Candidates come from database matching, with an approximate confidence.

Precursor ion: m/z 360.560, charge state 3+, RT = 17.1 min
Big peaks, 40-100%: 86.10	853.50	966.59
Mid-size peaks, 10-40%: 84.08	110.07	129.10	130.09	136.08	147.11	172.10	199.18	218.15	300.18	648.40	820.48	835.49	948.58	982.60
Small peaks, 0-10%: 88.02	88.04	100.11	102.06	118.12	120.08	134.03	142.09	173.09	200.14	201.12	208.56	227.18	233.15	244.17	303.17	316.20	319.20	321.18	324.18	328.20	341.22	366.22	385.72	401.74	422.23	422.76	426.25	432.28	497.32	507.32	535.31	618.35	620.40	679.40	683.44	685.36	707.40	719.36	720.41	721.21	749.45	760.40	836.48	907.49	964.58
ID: IIQRHLTAK 99%
PTMs: none
Calculated monoisotopic mass: 1078.6611 Da
Observed mass: 1078.658 Da
Order not shown by the fragments: Q3-H5
Peak identities:
84.08 → imm(K-NH3)
86.10 → imm(L/I)
110.07 → imm(H)
129.10 → y1-H2O
130.09 → y1-NH3
147.11 → y1
173.09 → int(TA)
199.18 → a2
200.14 → y2-H2O
201.12 → y2-NH3
218.15 → y2
227.18 → b2
319.20 → y3
422.23 → int(QRH)
422.76 → b7-H2O++
432.28 → y4
535.31 → int(IQRH)
620.40 → a5
648.40 → b5
835.49 → y7-H2O
836.48 → y7-NH3
853.50 → y7
948.58 → y8-H2O
966.59 → y8

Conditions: Taxon: Homo sapiens. There was no protease digestion in this experiment. The experiment used orbitrap as its mass spectrometer.